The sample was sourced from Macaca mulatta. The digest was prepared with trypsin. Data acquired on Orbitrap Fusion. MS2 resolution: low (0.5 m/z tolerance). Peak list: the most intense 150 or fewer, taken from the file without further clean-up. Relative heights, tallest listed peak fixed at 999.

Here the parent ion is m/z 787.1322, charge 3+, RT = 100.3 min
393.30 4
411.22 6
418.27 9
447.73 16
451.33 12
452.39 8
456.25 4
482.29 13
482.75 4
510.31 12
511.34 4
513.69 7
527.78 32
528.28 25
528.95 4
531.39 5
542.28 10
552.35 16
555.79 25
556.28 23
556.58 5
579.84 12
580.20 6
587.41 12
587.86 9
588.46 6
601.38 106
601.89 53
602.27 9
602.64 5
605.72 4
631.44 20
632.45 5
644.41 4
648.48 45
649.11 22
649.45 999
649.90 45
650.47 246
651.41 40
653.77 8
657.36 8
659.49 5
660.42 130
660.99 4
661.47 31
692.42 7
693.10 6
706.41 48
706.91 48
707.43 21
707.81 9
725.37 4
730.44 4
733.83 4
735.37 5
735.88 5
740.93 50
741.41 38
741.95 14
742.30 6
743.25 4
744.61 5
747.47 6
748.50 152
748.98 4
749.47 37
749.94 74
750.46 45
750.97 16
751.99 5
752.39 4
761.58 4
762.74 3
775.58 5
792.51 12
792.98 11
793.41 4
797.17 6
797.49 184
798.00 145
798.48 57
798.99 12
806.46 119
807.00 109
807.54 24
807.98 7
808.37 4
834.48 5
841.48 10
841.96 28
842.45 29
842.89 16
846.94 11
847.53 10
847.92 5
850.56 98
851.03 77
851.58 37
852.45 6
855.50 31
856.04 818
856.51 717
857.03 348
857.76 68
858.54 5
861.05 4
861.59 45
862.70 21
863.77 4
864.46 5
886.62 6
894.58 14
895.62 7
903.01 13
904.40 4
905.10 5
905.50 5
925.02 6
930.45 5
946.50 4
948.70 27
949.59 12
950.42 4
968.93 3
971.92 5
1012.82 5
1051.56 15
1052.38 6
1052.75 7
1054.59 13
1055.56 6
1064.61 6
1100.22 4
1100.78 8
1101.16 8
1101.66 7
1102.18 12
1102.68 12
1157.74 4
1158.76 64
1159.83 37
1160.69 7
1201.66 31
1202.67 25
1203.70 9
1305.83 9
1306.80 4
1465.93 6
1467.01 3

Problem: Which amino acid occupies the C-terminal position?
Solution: K (lysine).

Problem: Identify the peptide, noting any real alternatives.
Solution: [+304.2071]-LLEPHC[+57.0215]FPLSLVPTK[+304.2071] 0.99

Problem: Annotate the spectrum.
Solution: 649.45 -> y3, 856.04 -> b12^2, 797.49 -> b11-H2O^2, 748.50 -> y4, 660.42 -> b3, 806.46 -> b11^2, 601.38 -> b7^2, 850.56 -> y12^2, 749.94 -> b10^2, 1158.76 -> y8, 740.93 -> b10-H2O^2, 706.41 -> b9^2, 861.59 -> y5, 649.90 -> b8^2, 1159.83 -> y8 13C, 527.78 -> b6^2, 1201.66 -> b7, 948.70 -> y6, 1202.67 -> b7 13C, 862.70 -> y5 13C, 631.44 -> y3-H2O, 949.59 -> y6 13C, 632.45 -> y3-H2O 13C

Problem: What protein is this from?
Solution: Complement component C7 (C7, A0A1D5Q0A8), residues 567 to 581 (not unique: other genes encoding it, 1).